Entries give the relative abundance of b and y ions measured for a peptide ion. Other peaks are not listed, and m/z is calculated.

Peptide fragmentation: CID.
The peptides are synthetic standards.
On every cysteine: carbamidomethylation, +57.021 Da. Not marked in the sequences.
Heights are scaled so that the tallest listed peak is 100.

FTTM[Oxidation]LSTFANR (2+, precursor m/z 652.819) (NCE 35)
x=249.123 y=11 <b2>
x=289.162 y=16 <y2>
x=350.171 y=3 <b3>
x=360.199 y=32 <y3>
x=478.237 y=11 <y8(2+)>
x=497.206 y=13 <b4>
x=507.267 y=45 <y4>
x=528.761 y=66 <y9(2+)>
x=579.285 y=13 <y10(2+)>
x=608.315 y=50 <y5>
x=610.291 y=37 <b5>
x=695.347 y=100 <y6>
x=697.323 y=11 <b6>
x=798.370 y=5 <b7>
x=808.431 y=50 <y7>
x=945.439 y=8 <b8>
x=955.467 y=21 <y8>
x=1016.476 y=8 <b9>
x=1056.514 y=24 <y9>
x=1130.519 y=8 <b10>
x=1157.562 y=5 <y10>

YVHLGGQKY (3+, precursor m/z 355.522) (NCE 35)
x=182.081 y=15 <y1>
x=200.603 y=2 <b3(2+)>
x=219.621 y=1 <y3(2+)>
x=257.145 y=2 <b4(2+)>
x=263.139 y=3 <b2>
x=276.642 y=2 <y5(2+)>
x=285.655 y=3 <b5(2+)>
x=310.176 y=4 <y2>
x=314.166 y=2 <b6(2+)>
x=333.184 y=15 <y6(2+)>
x=400.198 y=10 <b3>
x=401.714 y=24 <y7(2+)>
x=438.235 y=1 <y3>
x=442.243 y=20 <b8(2+)>
x=451.248 y=100 <y8(2+)>
x=495.256 y=6 <y4>
x=513.282 y=2 <b4>
x=552.278 y=7 <y5>
x=665.362 y=3 <y6>
x=755.383 y=2 <b7>

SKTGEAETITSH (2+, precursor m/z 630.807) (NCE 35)
x=216.134 y=25 <b2>
x=243.109 y=11 <y2>
x=344.156 y=21 <y3>
x=457.241 y=9 <y4>
x=459.232 y=18 <b9(2+)>
x=472.720 y=4 <y9(2+)>
x=503.246 y=21 <b5>
x=509.756 y=2 <b10(2+)>
x=523.243 y=14 <y10(2+)>
x=553.272 y=26 <b11(2+)>
x=558.288 y=58 <y5>
x=574.283 y=12 <b6>
x=587.291 y=33 <y11(2+)>
x=687.331 y=26 <y6>
x=703.326 y=11 <b7>
x=758.368 y=44 <y7>
x=804.373 y=12 <b8>
x=887.411 y=18 <y8>
x=917.457 y=32 <b9>
x=944.432 y=58 <y9>
x=1018.505 y=12 <b10>
x=1045.480 y=100 <y10>
x=1105.537 y=37 <b11>